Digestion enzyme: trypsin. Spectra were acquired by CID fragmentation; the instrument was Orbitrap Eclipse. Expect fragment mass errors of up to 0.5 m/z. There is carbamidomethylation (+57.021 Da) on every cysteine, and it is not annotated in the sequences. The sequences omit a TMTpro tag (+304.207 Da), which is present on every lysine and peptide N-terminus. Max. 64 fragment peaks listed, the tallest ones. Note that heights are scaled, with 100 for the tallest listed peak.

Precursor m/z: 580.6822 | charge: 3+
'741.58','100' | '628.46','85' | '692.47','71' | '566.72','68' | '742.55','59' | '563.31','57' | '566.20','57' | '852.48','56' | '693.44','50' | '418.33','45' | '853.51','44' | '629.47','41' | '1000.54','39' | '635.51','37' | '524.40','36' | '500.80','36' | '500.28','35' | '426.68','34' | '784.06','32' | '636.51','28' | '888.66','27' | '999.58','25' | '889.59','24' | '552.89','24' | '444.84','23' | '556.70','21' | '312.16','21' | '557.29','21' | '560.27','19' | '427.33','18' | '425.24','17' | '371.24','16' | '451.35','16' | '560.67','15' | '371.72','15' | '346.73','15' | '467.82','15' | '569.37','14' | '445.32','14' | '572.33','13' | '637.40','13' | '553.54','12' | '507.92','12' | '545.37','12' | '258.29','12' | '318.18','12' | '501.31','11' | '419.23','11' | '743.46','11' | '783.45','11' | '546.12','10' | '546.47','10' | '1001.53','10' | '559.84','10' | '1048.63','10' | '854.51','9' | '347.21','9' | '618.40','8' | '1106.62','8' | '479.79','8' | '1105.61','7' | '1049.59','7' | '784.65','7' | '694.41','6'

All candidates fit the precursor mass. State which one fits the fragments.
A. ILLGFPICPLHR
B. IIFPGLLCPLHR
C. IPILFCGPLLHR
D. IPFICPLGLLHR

C, that is, IPILFCGPLLHR.

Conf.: high, 99%
What each peak is:
312.16: y2
346.73: y6²⁺
418.33: b1
419.23: b1 iso1
425.24: y3
426.68: y7²⁺
500.28: y8²⁺
553.54: b7²⁺
618.40: y5-NH3
628.46: b3
629.47: b3 iso1
635.51: y5
692.47: y6
741.58: b4
742.55: b4 iso1
783.45: b11²⁺
852.48: y7
888.66: b5
999.58: y8
1048.63: b6
1049.59: b6 iso1
1105.61: b7